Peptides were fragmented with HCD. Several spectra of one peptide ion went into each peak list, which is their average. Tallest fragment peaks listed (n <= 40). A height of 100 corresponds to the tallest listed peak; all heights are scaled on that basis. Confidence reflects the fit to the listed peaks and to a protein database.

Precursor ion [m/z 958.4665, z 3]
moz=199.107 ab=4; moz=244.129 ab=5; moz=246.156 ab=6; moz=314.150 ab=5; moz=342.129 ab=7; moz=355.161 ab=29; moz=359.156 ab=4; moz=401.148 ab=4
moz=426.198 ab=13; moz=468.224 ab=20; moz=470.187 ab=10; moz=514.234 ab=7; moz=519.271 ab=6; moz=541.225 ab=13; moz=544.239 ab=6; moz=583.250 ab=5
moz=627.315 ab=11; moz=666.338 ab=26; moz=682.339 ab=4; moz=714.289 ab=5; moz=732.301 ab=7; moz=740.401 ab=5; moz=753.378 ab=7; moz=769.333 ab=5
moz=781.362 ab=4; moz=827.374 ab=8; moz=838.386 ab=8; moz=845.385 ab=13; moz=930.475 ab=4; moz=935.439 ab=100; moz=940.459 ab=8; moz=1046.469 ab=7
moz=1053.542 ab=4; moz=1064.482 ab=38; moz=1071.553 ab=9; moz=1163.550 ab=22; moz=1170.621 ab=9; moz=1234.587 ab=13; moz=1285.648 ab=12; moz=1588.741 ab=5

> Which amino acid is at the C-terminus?
R, arginine.

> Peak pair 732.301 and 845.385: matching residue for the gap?
The gap amounts to 113.084; the matching residue is leucine or isoleucine (L/I) at residue mass 113.084.

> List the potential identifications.
PSFPDGMLILVDPEQAVEPGDFC(cam)IAR
Confidence in the match: 99%
Could also be: n/a

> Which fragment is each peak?
246.156 -> y2, 314.150 -> b3-18, 342.129 -> DPE internal, 355.161 -> PEQ internal, 401.148 -> PDGM internal, 426.198 -> PEQA internal, 468.224 -> y8^2+, 470.187 -> DPEQ internal, 514.234 -> PDGML internal, 519.271 -> y4, 544.239 -> b5, 583.250 -> b6-18, 627.315 -> PDGMLI internal, 666.338 -> y5, 714.289 -> b7-18, 732.301 -> b7, 781.362 -> y6, 827.374 -> b8-18, 838.386 -> y7, 845.385 -> b8, 935.439 -> y8, 940.459 -> b9-18, 1046.469 -> y9-18, 1053.542 -> b10-18, 1064.482 -> y9, 1071.553 -> b10, 1163.550 -> y10, 1170.621 -> b11, 1234.587 -> y11, 1285.648 -> b12, 1588.741 -> y14

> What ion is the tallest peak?
mz=935.439; ion=y8; description=the last 8 residues (PGDFCIAR), charge 1+